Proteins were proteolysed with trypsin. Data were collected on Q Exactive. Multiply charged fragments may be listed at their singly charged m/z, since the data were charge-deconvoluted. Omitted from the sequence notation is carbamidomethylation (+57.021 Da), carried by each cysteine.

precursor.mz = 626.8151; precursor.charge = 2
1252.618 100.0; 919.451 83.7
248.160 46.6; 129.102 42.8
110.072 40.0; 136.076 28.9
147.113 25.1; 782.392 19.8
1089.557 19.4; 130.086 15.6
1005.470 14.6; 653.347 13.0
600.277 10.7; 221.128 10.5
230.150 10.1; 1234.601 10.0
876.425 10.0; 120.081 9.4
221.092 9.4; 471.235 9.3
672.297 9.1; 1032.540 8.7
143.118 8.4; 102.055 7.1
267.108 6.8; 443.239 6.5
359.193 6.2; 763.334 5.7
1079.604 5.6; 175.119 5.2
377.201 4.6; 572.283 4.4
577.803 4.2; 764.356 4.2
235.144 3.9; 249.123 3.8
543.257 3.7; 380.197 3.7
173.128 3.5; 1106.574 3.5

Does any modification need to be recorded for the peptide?
The answer is no.

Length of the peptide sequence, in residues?
Length: 10 residues.

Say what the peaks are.
147.113 (y1), 248.160 (y2), 377.201 (y3), 653.347 (y5), 782.392 (y6), 919.451 (y7), 1032.540 (y8), 1089.557 (y9), 221.092 (b2), 471.235 (b4), 600.277 (b5), 763.334 (b6), 876.425 (b7), 1005.470 (b8), 129.102 (y1-H2O), 130.086 (y1-NH3), 230.150 (y2-H2O), 359.193 (y3-H2O), 443.239 (a4), 572.283 (a5), 1252.618 (precursor), 267.108 (HE internal), 543.257 (IHEY internal), 102.055 (Imm-E), 110.072 (Imm-H), 136.076 (Imm-Y)

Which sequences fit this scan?
YGIHEYLETK
Confidence: firm

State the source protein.
Succinate-semialdehyde dehydrogenase (NEMVEDRAFT_v1g162370, A7RT61), residues 471 to 480.

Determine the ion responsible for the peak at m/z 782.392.
The ion observed at m/z 782.392 is y6. It represents the last 6 residues (EYLETK), charge 1+.